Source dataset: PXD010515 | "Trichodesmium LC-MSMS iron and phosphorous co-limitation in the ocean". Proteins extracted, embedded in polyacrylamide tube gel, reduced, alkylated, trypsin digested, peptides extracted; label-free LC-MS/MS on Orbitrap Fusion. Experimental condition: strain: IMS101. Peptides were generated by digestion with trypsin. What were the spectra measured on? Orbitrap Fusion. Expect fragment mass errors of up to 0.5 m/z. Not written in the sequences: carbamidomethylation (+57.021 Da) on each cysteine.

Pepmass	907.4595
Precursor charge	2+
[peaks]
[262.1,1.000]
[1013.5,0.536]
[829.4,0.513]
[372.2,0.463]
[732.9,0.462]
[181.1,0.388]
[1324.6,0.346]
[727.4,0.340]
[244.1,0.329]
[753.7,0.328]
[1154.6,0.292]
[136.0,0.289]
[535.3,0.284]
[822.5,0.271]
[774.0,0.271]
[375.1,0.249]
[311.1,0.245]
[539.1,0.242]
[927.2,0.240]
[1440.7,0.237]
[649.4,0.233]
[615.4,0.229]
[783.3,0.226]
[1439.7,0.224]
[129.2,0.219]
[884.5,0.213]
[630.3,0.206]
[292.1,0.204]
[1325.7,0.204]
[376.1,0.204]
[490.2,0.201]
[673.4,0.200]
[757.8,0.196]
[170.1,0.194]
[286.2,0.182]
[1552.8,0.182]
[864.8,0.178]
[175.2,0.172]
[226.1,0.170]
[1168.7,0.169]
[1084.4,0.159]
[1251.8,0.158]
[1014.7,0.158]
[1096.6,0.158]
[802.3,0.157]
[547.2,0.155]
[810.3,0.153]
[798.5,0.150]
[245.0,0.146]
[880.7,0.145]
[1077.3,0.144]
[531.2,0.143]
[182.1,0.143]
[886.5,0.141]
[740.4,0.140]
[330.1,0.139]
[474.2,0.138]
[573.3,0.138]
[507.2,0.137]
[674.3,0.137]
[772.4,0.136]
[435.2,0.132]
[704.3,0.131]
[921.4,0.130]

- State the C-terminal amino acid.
  Lysine (K).

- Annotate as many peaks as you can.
  244.1 is y2; 372.2 is y3; 535.3 is y4; 1154.6 is y10; 1324.6 is y12; 1439.7 is y13; 1552.8 is y14; 262.1 is b2; 375.1 is b3; 490.2 is b4; 547.2 is b5; 226.1 is y2-H2O; 630.3 is y5-H2O; 136.0 is immonium Y; 1325.7 is y12 13C; 1440.7 is y13 13C

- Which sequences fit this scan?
  1. NM[Oxidation]IDGLANSYALYKPK [99%]